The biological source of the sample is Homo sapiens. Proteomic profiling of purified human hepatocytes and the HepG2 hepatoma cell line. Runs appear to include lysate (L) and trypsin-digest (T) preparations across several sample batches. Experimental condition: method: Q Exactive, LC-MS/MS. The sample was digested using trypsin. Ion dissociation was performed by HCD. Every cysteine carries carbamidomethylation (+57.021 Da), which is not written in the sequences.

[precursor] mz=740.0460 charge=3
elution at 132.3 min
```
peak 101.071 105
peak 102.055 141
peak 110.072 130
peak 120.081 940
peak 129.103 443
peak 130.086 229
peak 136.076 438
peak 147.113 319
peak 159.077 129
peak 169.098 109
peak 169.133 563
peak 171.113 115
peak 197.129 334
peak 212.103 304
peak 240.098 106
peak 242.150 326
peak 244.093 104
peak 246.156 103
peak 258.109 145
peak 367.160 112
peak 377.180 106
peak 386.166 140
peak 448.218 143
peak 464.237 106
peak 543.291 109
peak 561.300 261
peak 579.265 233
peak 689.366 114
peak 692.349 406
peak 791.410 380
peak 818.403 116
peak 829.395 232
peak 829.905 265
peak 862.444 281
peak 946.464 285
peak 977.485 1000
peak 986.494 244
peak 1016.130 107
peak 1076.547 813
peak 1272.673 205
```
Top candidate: ASAFALQEQPVVN(deam)AVIDDTTK
Match probability: 99%
Modified residues: deamidation on N13; Formula: C97H156N24O35; Theoretical neutral mass: 2217.1165 Da; Precursor error: -0.1 ppm; Cleavages seen: 15 of 20; From protein: Dihydrolipoyllysine-residue succinyltransferase component of 2-oxoglutarate dehydrogenase complex, mitochondrial (DLST, P36957); Position in protein: 287-307; Neutral mass: 2217.116 Da; Residues whose order the peaks leave open: A1-S2, A3-F4, P10-V11, D18-T20
Peak annotations: 147.113 y1, 464.237 y4, 579.265 y5, 692.349 y6, 791.410 y7, 862.444 y8, 977.485 y9, 1076.547 y10, 1272.673 y12, 159.077 b2, 377.180 b4, 448.218 b5, 561.300 b6, 689.366 b7, 818.403 b8, 946.464 b9, 129.103 y1-H2O, 130.086 y1-NH3, 986.494 y18-NH3++, 212.103 b3-H2O, 543.291 b6-H2O, 169.133 int. PV-CO, 171.113 int. AV, 197.129 int. PV, 240.098 int. QE-H2O, 242.150 int. LQ, 258.109 int. QE, 386.166 int. QEQ, 101.071 immonium Q, 102.055 immonium E, 120.081 immonium F